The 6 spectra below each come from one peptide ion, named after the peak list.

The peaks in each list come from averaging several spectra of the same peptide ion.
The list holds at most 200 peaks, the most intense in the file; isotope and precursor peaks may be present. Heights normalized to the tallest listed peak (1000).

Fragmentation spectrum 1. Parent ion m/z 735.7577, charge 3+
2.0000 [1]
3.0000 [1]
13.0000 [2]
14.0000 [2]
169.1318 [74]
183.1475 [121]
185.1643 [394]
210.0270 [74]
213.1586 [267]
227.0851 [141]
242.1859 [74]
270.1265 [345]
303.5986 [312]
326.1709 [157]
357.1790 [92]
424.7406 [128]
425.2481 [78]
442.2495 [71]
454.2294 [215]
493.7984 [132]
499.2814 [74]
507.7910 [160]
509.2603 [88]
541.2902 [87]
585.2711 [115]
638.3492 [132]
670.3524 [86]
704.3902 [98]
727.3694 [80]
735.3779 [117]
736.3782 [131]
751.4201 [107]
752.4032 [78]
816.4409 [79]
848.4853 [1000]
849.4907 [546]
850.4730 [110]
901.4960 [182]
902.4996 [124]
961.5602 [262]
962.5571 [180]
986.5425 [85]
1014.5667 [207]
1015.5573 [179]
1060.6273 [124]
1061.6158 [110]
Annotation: {"638.3492": "y_5", "751.4201": "y_6 +L", "848.4853": "y_7 +P", "424.7406": "y_7(2+)", "961.5602": "y_8 +L", "1060.6273": "y_9 +V", "213.1586": "b_2 +VL", "541.2902": "b_5 +VND", "901.4960": "b_9", "1014.5667": "b_10 +L", "507.7910": "b_10(2+)", "442.2495": "b_9-H2O(2+)", "499.2814": "b_10-NH3(2+)", "185.1643": "a_2", "326.1709": "internal PLD", "357.1790": "internal LDQ", "454.2294": "internal PLDQ", "585.2711": "internal PLDQM", "425.2481": "y_7(2+)+i", "849.4907": "y_7+i", "902.4996": "b_9+i", "962.5571": "y_8+i", "1015.5573": "b_10+i", "1061.6158": "y_9+i"}
Putative peptide: VLVNDK(+4.03)GGNLMVLPLDQMLK(+4.03)
Assignment confidence: fairly high

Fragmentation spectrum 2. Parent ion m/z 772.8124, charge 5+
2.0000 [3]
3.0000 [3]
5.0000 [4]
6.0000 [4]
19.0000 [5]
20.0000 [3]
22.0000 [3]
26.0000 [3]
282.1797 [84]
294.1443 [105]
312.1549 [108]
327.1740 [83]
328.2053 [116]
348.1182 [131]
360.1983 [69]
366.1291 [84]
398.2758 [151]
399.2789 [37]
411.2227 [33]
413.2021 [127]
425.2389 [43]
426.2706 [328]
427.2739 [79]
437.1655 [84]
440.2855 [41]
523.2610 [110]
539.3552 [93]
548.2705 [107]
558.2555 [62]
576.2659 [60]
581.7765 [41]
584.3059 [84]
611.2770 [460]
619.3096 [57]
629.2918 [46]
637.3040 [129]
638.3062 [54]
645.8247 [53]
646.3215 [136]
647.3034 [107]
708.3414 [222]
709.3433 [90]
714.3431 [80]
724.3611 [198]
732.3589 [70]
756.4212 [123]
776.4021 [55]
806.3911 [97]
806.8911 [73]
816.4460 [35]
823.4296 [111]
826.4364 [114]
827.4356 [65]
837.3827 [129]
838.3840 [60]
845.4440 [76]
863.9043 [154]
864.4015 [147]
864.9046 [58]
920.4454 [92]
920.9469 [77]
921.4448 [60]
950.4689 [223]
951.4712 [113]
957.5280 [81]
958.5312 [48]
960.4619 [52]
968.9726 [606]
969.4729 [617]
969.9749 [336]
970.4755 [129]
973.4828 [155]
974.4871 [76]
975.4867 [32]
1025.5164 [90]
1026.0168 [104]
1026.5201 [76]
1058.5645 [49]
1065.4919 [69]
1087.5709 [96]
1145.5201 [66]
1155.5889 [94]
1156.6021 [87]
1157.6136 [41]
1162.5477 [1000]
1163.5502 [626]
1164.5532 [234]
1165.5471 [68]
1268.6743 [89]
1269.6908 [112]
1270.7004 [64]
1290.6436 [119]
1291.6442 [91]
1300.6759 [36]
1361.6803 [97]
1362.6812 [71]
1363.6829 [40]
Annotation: {"360.1983": "y_3 +QGR", "523.2610": "y_4 +Y", "637.3040": "y_5 +N", "708.3414": "y_6 +A", "837.3827": "y_7 +E", "950.4689": "y_8 +I", "1065.4919": "y_9 +D", "1162.5477": "y_10 +P", "581.7765": "y_10(2+)", "1290.6436": "y_11 +K", "645.8247": "y_11(2+)", "1361.6803": "y_12 +A", "806.3911": "y_14(2+) +SY", "863.9043": "y_15(2+) +D", "576.2659": "y_15(3+)", "920.4454": "y_16(2+) +L", "968.9726": "y_17(2+) +P", "646.3215": "y_17(3+)", "1025.5164": "y_18(2+) +L", "426.2706": "b_4", "539.3552": "b_5 +I", "756.4212": "b_14(2+)", "1145.5201": "y_10-NH3", "960.4619": "y_17-NH3(2+)", "398.2758": "a_4", "348.1182": "internal DSY-H2O", "366.1291": "internal DSY", "413.2021": "internal PLDS", "437.1655": "internal DSYA", "440.2855": "internal INVI", "647.3034": "internal PLDSYA", "399.2789": "a_4+i", "427.2739": "b_4+i", "638.3062": "y_5+i", "709.3433": "y_6+i", "806.8911": "y_14(2+)+i", "838.3840": "y_7+i", "864.4015": "y_15(2+)+i", "864.9046": "y_15(2+)+2i", "920.9469": "y_16(2+)+i", "921.4448": "y_16(2+)+2i", "951.4712": "y_8+i", "969.4729": "y_17(2+)+i", "969.9749": "y_17(2+)+2i", "970.4755": "y_17(2+)+3i", "1026.0168": "y_18(2+)+i", "1026.5201": "y_18(2+)+2i", "1163.5502": "y_10+i", "1164.5532": "y_10+2i", "1165.5471": "y_10+3i", "1291.6442": "y_11+i", "1362.6812": "y_12+i", "1363.6829": "y_12+2i"}
Putative peptide: VINVIN(+0.98)GKTDTLLEISVLPLDSYAKPDIEANYQGR
Assignment confidence: high

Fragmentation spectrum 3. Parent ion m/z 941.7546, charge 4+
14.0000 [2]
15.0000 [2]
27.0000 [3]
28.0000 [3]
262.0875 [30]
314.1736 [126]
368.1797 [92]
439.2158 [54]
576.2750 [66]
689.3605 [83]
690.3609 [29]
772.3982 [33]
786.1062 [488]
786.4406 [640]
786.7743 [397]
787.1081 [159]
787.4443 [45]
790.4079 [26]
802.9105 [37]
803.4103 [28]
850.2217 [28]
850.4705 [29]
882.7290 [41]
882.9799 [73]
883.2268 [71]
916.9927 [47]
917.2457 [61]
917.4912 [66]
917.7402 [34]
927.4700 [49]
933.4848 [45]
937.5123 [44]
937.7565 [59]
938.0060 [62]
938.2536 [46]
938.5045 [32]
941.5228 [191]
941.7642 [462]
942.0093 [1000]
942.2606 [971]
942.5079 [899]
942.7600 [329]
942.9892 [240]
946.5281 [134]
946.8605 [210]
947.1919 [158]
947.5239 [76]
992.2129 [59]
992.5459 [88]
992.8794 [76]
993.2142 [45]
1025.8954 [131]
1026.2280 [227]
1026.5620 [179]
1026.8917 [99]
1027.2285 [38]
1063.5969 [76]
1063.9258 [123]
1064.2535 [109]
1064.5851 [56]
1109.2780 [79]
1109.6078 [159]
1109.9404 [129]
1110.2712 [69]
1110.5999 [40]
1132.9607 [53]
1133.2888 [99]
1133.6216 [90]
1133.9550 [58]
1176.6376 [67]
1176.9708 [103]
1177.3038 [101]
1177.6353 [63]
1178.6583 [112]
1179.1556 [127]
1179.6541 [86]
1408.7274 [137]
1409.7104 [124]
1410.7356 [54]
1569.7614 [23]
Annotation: {"1178.6583": "y_22(2+)", "786.1062": "y_22(3+)", "946.5281": "y_27(3+)", "992.2129": "y_28(3+) +H", "1025.8954": "y_29(3+) +T", "1063.5969": "y_30(3+) +I", "1109.2780": "y_31(3+) +H", "1132.9607": "y_32(3+) +A", "1176.6376": "y_33(3+) +M", "882.7290": "y_33(4+)", "916.9927": "y_34(4+) +H", "368.1797": "b_3 +VHM", "439.2158": "b_4 +A", "576.2750": "b_5 +H", "689.3605": "b_6 +I", "790.4079": "b_7 +T", "927.4700": "b_8 +H", "1408.7274": "b_13", "772.3982": "b_7-H2O", "937.5123": "p-NH3(4+)", "941.7642": "p(4+)", "690.3609": "b_6+i", "786.4406": "y_22(3+)+i", "786.7743": "y_22(3+)+2i", "787.1081": "y_22(3+)+3i", "882.9799": "y_33(4+)+i", "883.2268": "y_33(4+)+2i", "917.2457": "y_34(4+)+i", "917.4912": "y_34(4+)+2i", "917.7402": "y_34(4+)+3i", "937.7565": "p-NH3(4+)+i", "938.0060": "p-NH3(4+)+2i", "938.2536": "p-NH3(4+)+3i", "942.0093": "p(4+)+i", "942.2606": "p(4+)+2i", "942.5079": "p(4+)+3i", "946.8605": "y_27(3+)+i", "947.1919": "y_27(3+)+2i", "947.5239": "y_27(3+)+3i", "992.5459": "y_28(3+)+i", "992.8794": "y_28(3+)+2i", "993.2142": "y_28(3+)+3i", "1026.2280": "y_29(3+)+i", "1026.5620": "y_29(3+)+2i", "1026.8917": "y_29(3+)+3i", "1063.9258": "y_30(3+)+i", "1064.2535": "y_30(3+)+2i", "1064.5851": "y_30(3+)+3i", "1109.6078": "y_31(3+)+i", "1109.9404": "y_31(3+)+2i", "1110.2712": "y_31(3+)+3i", "1133.2888": "y_32(3+)+i", "1133.6216": "y_32(3+)+2i", "1133.9550": "y_32(3+)+3i", "1176.9708": "y_33(3+)+i", "1177.3038": "y_33(3+)+2i", "1177.6353": "y_33(3+)+3i", "1179.1556": "y_22(2+)+i", "1179.6541": "y_22(2+)+2i", "1409.7104": "b_13+i", "1410.7356": "b_13+2i"}
Putative peptide: VHMAHITHPLVGDPVYGGRPRPPKGASEAFISTLR
Assignment confidence: fairly high

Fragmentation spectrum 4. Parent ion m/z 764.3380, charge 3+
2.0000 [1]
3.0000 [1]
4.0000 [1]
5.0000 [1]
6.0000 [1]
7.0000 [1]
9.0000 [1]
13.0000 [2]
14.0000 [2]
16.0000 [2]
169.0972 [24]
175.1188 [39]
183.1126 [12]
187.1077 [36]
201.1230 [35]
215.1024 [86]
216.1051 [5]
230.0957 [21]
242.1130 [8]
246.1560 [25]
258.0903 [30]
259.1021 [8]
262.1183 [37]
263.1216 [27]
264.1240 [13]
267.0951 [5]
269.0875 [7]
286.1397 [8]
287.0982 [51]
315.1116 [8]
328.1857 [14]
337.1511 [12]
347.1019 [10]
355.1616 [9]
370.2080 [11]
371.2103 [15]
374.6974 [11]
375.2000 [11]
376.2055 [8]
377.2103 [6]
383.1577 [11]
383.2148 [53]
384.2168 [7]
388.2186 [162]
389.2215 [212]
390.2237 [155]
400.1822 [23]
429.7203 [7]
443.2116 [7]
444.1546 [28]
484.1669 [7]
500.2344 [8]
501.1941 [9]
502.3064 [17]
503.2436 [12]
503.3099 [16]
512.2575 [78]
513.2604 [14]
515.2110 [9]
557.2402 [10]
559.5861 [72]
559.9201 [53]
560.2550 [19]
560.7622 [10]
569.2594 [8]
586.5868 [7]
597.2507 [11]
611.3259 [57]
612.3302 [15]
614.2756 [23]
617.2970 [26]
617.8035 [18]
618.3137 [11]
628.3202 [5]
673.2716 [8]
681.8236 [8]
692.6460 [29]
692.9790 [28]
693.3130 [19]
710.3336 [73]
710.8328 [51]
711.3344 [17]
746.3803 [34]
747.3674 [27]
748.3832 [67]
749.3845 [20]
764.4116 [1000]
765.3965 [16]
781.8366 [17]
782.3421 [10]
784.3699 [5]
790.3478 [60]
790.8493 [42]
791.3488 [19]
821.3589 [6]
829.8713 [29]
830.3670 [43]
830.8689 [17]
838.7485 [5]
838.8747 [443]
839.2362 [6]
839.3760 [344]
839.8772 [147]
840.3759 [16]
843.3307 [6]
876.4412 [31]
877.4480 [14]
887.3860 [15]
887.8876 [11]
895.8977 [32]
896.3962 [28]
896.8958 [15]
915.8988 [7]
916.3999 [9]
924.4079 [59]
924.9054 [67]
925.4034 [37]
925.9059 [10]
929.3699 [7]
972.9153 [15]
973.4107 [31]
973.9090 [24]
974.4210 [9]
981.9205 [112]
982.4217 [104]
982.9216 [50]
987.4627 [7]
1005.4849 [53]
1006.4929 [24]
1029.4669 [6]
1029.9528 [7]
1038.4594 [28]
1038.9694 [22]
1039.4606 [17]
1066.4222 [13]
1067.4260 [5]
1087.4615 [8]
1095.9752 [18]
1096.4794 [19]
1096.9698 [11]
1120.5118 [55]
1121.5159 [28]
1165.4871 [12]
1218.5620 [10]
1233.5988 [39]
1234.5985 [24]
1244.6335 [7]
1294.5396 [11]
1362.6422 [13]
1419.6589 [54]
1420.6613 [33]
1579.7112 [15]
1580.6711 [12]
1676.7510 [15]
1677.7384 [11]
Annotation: {"175.1188": "y_1 +R", "246.1560": "y_2 +A", "383.2148": "y_3 +H", "512.2575": "y_4 +E", "611.3259": "y_5 +V", "748.3832": "y_6 +H", "374.6974": "y_6(2+)", "876.4412": "y_7 +Q", "1005.4849": "y_8 +E", "503.2436": "y_8(2+)", "1120.5118": "y_9 +D", "1233.5988": "y_10 +L", "617.2970": "y_10(2+)", "1362.6422": "y_11 +E", "681.8236": "y_11(2+)", "1419.6589": "y_12 +G", "710.3336": "y_12(2+)", "790.3478": "y_13(2+) +C(+57.02)", "1676.7510": "y_14 +P", "838.8747": "y_14(2+)", "692.9790": "y_18(3+)", "215.1024": "b_2 +VD", "328.1857": "b_3 +L", "443.2116": "b_4 +D", "500.2344": "b_5 +G", "929.3699": "b_9", "429.7203": "y_7-H2O(2+)", "781.8366": "y_13-NH3(2+)", "829.8713": "y_14-H2O(2+)", "830.3670": "y_14-NH3(2+)", "887.3860": "y_15-H2O(2+)", "915.8988": "y_16-H2O(2+)", "973.4107": "y_17-H2O(2+)", "1029.9528": "y_18-H2O(2+)", "1087.4615": "y_19-H2O(2+)", "597.2507": "b_6-H2O", "187.1077": "a_2", "230.0957": "internal PC(+57.02)-CO", "258.0903": "internal PC(+57.02)", "286.1397": "internal LDG", "315.1116": "internal PC(+57.02)G", "347.1019": "internal C(+57.02)GE", "444.1546": "internal PC(+57.02)GE", "557.2402": "internal PC(+57.02)GEL", "216.1051": "b_2+i", "384.2168": "y_3+i", "513.2604": "y_4+i", "612.3302": "y_5+i", "617.8035": "y_10(2+)+i", "618.3137": "y_10(2+)+2i", "693.3130": "y_18(3+)+i", "710.8328": "y_12(2+)+i", "711.3344": "y_12(2+)+2i", "749.3845": "y_6+i", "782.3421": "y_13-NH3(2+)+i", "790.8493": "y_13(2+)+i", "791.3488": "y_13(2+)+2i", "830.8689": "y_14-NH3(2+)+i", "839.3760": "y_14(2+)+i", "839.8772": "y_14(2+)+2i", "840.3759": "y_14(2+)+3i", "877.4480": "y_7+i", "887.8876": "y_15-H2O(2+)+i", "916.3999": "y_16-H2O(2+)+i", "973.9090": "y_17-H2O(2+)+i", "974.4210": "y_17-H2O(2+)+2i", "1006.4929": "y_8+i", "1121.5159": "y_9+i", "1234.5985": "y_10+i", "1420.6613": "y_12+i", "1677.7384": "y_14+i"}
Putative peptide: VDLDGN(+0.98)PC(+57.02)GELDEQHVEHAR
Assignment confidence: high

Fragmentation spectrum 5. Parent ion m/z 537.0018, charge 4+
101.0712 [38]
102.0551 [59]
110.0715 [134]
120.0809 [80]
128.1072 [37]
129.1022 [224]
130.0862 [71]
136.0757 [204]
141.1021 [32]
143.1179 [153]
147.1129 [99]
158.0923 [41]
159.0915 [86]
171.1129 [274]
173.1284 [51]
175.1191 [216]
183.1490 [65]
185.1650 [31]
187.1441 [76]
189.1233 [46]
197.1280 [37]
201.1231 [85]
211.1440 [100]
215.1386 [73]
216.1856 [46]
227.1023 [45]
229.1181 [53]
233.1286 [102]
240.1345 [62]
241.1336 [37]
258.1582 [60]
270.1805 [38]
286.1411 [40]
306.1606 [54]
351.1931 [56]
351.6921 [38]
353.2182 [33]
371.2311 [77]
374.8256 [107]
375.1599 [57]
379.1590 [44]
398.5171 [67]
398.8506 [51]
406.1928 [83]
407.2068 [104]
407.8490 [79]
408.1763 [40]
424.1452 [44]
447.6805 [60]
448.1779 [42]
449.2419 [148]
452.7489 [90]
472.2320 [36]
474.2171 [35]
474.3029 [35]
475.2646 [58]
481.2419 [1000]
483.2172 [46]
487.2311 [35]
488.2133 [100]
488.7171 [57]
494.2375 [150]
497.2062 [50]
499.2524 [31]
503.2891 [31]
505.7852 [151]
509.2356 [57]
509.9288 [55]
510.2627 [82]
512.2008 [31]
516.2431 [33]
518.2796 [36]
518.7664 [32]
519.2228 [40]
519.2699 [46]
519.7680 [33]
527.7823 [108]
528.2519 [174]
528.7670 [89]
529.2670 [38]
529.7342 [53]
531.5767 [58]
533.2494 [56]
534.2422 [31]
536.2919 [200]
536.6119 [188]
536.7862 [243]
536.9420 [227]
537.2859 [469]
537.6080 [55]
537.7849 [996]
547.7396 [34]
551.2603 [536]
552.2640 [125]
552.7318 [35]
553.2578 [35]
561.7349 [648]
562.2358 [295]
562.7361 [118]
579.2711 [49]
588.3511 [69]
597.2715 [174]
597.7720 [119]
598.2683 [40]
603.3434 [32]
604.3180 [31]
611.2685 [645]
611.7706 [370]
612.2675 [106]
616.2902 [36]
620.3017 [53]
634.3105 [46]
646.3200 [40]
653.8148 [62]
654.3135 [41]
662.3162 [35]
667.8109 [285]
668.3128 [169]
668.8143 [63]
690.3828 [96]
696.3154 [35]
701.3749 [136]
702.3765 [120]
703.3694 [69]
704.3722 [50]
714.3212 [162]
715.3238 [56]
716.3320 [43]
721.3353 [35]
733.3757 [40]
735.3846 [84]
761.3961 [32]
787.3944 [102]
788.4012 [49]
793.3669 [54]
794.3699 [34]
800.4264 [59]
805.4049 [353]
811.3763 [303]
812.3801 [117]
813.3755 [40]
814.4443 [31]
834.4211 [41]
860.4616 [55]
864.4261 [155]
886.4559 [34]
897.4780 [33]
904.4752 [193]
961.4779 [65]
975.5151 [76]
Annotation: {"175.1191": "y_1 +R", "306.1606": "y_2 +M", "407.2068": "y_3 +T", "551.2603": "y_5 +GS", "714.3212": "y_6 +Y", "811.3763": "y_7 +P", "406.1928": "y_7(2+)", "229.1181": "b_2 +VE", "286.1411": "b_3 +G", "494.2375": "b_5 +AH", "488.2133": "b_10(2+)", "561.7349": "b_11(2+) +M(+15.99)", "374.8256": "b_11(3+)", "611.2685": "b_12(2+) +V", "407.8490": "b_12(3+)", "667.8109": "b_13(2+) +L", "158.0923": "y_1-NH3", "533.2494": "y_5-H2O", "696.3154": "y_6-H2O", "793.3669": "y_7-H2O", "552.7318": "b_11-H2O(2+)", "201.1231": "a_2", "102.0551": "imm. E", "110.0715": "imm. H", "136.0757": "imm. Y", "375.1599": "b_11(3+)+i", "408.1763": "b_12(3+)+i", "488.7171": "b_10(2+)+i", "552.2640": "y_5+i", "553.2578": "y_5+2i", "562.2358": "b_11(2+)+i", "562.7361": "b_11(2+)+2i", "611.7706": "b_12(2+)+i", "612.2675": "b_12(2+)+2i", "668.3128": "b_13(2+)+i", "668.8143": "b_13(2+)+2i", "715.3238": "y_6+i", "716.3320": "y_6+2i", "794.3699": "y_7-H2O+i", "812.3801": "y_7+i", "813.3755": "y_7+2i"}
Putative peptide: VEGAHSGEHAM(+15.99)VLPYGSTMR
Assignment confidence: high

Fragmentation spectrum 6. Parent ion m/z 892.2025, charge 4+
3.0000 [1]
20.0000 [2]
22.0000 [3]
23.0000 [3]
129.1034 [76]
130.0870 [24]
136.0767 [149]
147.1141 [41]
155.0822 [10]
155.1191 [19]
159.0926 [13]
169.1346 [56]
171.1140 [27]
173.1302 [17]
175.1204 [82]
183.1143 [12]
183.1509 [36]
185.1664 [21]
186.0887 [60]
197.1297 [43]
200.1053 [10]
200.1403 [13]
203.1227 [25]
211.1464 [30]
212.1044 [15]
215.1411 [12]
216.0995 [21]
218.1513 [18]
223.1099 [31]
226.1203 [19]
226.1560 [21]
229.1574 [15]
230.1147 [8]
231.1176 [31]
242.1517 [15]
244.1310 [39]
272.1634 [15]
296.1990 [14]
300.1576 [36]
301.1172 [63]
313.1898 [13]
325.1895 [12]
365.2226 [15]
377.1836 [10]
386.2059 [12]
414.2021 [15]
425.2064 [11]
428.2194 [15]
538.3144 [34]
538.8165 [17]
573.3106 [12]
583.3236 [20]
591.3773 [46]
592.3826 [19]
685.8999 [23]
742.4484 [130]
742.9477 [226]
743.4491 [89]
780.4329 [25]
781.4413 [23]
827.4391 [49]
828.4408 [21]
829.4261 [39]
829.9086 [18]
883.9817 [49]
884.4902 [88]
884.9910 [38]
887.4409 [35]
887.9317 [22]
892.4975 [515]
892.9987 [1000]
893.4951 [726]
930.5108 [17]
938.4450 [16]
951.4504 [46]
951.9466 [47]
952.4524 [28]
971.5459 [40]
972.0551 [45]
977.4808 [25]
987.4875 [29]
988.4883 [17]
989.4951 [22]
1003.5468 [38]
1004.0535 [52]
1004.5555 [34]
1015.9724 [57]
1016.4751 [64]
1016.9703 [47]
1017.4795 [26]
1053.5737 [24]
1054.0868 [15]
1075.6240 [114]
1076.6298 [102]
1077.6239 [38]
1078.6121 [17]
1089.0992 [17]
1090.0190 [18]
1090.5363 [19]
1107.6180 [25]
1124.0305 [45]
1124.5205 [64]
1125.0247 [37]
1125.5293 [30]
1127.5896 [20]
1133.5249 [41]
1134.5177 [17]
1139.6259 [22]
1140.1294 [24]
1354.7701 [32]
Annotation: {"147.1141": "y_1 +K", "780.4329": "y_6", "1075.6240": "y_9 +PVV", "538.3144": "y_9(2+)", "231.1176": "b_2 +VM", "951.4504": "b_17(2+)", "1015.9724": "b_18(2+) +E", "129.1034": "y_1-H2O", "130.0870": "y_1-NH3", "244.1310": "y_2-H2O", "325.1895": "y_5-NH3(2+)", "1124.0305": "b_20-H2O(2+)", "203.1227": "a_2", "296.1990": "internal PVV", "313.1898": "internal VVN", "377.1836": "internal VNY", "573.3106": "internal PVVNY", "136.0767": "imm. Y", "538.8165": "y_9(2+)+i", "781.4413": "y_6+i", "951.9466": "b_17(2+)+i", "952.4524": "b_17(2+)+2i", "1016.4751": "b_18(2+)+i", "1016.9703": "b_18(2+)+2i", "1017.4795": "b_18(2+)+3i", "1076.6298": "y_9+i", "1077.6239": "y_9+2i", "1078.6121": "y_9+3i", "1124.5205": "b_20-H2O(2+)+i", "1125.0247": "b_20-H2O(2+)+2i", "1125.5293": "b_20-H2O(2+)+3i"}
Putative peptide: VMVTSHLGRPTEGEYN(+0.98)EEFSLLPVVNYLKDK
Assignment confidence: fairly high

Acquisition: The biological source of the sample is Escherichia coli. Fragmented using HCD.